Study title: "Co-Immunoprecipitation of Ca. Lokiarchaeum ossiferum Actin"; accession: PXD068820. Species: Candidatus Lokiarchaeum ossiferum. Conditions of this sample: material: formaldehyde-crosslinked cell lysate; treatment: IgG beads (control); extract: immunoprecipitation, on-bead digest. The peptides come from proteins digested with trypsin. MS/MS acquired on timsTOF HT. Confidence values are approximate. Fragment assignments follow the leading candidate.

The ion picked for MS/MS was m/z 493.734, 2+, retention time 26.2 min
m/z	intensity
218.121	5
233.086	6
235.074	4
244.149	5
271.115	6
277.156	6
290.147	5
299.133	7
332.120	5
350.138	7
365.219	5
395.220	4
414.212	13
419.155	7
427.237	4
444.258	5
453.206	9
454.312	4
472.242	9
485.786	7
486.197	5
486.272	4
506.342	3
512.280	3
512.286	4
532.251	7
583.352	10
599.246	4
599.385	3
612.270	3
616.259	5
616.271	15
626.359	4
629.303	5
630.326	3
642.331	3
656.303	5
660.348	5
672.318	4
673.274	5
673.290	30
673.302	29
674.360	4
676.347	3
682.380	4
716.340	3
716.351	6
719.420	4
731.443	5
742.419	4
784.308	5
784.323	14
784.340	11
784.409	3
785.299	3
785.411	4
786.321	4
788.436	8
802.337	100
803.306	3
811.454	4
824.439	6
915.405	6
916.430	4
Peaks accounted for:
- 290.147: y2+
- 453.206: y3+
- 616.271: y4+
- 673.290: y5+
- 802.337: y6+
- 915.405: y7+
- 599.246: y4-NH3+
- 784.323: y6-H2O+
- 785.299: y6-NH3+
Putative peptide: ALEGYYDR (0.99)
PTMs: none; Formula: C44H63N11O15; Theoretical neutral mass: 985.4505 Da; Share of listed intensity explained: 38%; Bonds covered: 6 of 7; Organism: Candidatus Lokiarchaeum; Precursor neutral mass: 985.453 Da; Stretches of unproven order: D7-R8